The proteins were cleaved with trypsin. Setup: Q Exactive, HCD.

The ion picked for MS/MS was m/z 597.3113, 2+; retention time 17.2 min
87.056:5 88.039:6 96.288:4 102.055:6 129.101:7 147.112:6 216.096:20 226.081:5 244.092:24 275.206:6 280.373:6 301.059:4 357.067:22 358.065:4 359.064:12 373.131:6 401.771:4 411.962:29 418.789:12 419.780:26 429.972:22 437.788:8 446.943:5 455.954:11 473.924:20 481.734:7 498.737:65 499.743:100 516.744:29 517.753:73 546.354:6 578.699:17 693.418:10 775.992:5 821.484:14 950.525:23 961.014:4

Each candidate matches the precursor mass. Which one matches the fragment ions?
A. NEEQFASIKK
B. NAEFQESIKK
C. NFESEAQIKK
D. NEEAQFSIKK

A, namely NEEQFASIKK. Number of matched b and y ions: 8 for A, 2 for B, 2 for C and 6 for D.

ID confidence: 0.99
Peak labels: 87.056: a1+ | 102.055: imm E | 129.101: y1-H2O+ | 147.112: y1+ | 216.096: a2+ | 226.081: b2-H2O+ | 244.092: b2+ | 275.206: y2+ | 373.131: b3+ | 546.354: y5+ | 693.418: y6+ | 821.484: y7+ | 950.525: y8+